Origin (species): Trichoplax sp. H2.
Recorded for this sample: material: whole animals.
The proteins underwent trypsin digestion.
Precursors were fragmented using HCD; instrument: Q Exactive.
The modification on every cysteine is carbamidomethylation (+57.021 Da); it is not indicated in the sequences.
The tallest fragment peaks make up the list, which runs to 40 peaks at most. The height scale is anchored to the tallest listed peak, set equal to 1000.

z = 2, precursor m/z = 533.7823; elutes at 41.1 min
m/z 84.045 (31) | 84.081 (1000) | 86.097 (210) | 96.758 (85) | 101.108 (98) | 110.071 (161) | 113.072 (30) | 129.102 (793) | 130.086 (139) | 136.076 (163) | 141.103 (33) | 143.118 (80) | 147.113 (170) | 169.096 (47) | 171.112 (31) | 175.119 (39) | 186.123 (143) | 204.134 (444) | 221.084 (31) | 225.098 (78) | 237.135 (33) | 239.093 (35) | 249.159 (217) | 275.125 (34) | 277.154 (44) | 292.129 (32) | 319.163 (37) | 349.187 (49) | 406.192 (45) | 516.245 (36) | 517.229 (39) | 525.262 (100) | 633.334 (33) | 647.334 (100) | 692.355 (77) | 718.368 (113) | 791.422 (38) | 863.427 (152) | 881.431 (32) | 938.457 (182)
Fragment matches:
  84.081 imm(K-NH3)
  129.102 y1-H2O
  204.134 y2
  86.097 imm(L/I)
  938.457 y9
  147.113 y1
  136.076 imm(Y)
  863.427 b8
  186.123 b2
  130.086 y1-NH3
  718.368 y7
  647.334 y6
  525.262 prec-NH3++
  101.108 a1
  349.187 b3
  169.096 b2-NH3
  406.192 y4
  517.229 y5-NH3
  319.163 y3
  516.245 y5-H2O
  881.431 y8
  292.129 GYA internal
  84.045 imm(Q-NH3)
Plausible peptides:
1. KGYALQSDGK - 99%
Calculated mass: 1065.5455 Da
Error: +4.3 ppm
Share of listed intensity explained: 79%
Cleavages seen: 8 of 9
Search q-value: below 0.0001
Precursor neutral mass: 1065.550 Da
Stretches of unproven order: L5-Q6